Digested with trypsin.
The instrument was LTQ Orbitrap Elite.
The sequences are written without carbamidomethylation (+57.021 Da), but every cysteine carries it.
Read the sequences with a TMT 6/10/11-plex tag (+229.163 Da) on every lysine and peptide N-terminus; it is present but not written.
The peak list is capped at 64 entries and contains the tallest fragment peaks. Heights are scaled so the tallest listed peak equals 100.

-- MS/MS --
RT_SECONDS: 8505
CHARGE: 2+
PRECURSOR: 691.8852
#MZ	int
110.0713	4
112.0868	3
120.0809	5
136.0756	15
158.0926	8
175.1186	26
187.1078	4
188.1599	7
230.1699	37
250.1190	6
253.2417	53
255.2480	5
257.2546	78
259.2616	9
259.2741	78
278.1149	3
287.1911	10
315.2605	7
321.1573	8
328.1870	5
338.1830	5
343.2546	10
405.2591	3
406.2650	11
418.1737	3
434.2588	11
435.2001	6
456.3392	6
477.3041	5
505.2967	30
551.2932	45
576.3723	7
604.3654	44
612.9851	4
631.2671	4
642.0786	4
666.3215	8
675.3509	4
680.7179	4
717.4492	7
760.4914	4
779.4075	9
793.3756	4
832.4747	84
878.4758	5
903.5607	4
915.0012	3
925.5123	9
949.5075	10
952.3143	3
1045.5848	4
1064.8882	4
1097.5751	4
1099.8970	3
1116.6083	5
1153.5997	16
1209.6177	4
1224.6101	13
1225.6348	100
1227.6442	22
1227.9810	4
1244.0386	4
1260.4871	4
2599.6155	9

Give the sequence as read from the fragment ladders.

The 2+ precursor at m/z 691.8852 corresponds to a neutral mass of 1381.756 Da.

y ladder (C-terminus first), start = water + proton (19.018):
y1 175.1186: +156.1008 = R
y2 338.1830: +163.0644 = Y
y4 551.2932: +213.1102 = possibly G + R, or N + V (order not shown)
y5 666.3215: +115.0283 = D
y6 779.4075: +113.0860 = L/I
y7 878.4758: +99.0683 = V
y8 949.5075: +71.0317 = A
Subtract the last y ion from the whole peptide (MH+): 433.26 = possibly F + G, after taking off the terminal +229.16 (order not shown)

b ions read from the N-terminal end; the starting point is a proton (1.007):
b1 287.1911: +286.1838 = G with the terminal +229.16
b2 434.2588: +147.0677 = F
b3 505.2967: +71.0379 = A
b4 604.3654: +99.0687 = V
b5 717.4492: +113.0838 = L/I
b6 832.4747: +115.0255 = D
b8 1045.5848: +213.1101 = possibly G + R, or N + V (order not shown)
From the final b ion to the whole peptide (MH+ minus water): 319.17 = possibly R + Y (order not shown)

Result: GFAVLD(213.1101 Da)YR, incomplete where a mass is shown. Read L as L or I.

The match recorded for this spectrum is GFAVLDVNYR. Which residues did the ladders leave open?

The gap of 213.1101 is VN, calculated 213.111.
The peptide's calculated mass is 1381.756 Da.

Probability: 99%
Explained peaks:
imm(R-NH3) 112.09
imm(F) 120.08
imm(Y) 136.08
y1-NH3 158.09
y1 175.12
cleaved tag 230.17
b1 287.19
y2-NH3 321.16
internal VLD 328.19
y2 338.18
a2 406.27
b2 434.26
y3-NH3 435.20
a3 477.30
b3 505.30
y4 551.29
a4 576.37
b4 604.37
y5 666.32
b5 717.45
y6 779.41
b6 832.47
y7 878.48
y8 949.51
b8 1045.58